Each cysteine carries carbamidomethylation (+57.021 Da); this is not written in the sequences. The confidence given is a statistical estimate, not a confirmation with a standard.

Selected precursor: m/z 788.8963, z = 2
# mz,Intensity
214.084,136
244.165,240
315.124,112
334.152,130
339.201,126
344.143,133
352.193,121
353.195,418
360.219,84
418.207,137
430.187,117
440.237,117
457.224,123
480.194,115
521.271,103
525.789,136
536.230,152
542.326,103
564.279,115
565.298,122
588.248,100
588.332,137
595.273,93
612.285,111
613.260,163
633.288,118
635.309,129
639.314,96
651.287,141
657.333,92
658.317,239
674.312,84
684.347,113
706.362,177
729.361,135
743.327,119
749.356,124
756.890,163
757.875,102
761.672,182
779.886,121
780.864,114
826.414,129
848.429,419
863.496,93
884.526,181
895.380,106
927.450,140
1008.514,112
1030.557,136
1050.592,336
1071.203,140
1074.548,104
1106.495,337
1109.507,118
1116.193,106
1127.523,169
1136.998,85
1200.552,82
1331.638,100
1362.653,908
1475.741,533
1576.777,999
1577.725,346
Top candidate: TLHVDYPMVNYPK (99%)
Modifications: none; Formula: C73H109N17O20S; Precursor error: +1.6 ppm; Explained intensity: 36%; Protein: Probable inactive ribonuclease-like protein 13 (Rnase13, Q5GAM7); Protein's organism: Mus musculus; Order not fixed by the main ion series: V4-Y6, M8-V9, N10-Y11, P12-K13
Fragment annotation:
m/z 1576.777: prec
m/z 1362.653: y11
m/z 1475.741: y12
m/z 848.429: y7
m/z 244.165: y2
m/z 658.317: b11-H2O^2+
m/z 729.361: b6
m/z 826.414: b7
m/z 352.193: b3
m/z 779.886: prec-H2O^2+
m/z 1109.507: y9-NH3
m/z 521.271: y4

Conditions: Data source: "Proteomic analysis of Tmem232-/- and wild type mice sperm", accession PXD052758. The sample analysed here came from Mus musculus. The sample: material: sperm from caudal epididymis; time: 8 weeks old; multiplexed genotypes: Tmem232 knockout and wild type. Protease used: trypsin. The experiment used timsTOF Pro as its mass spectrometer. Fragments with a clear isotope pattern were recalculated as singly charged ions.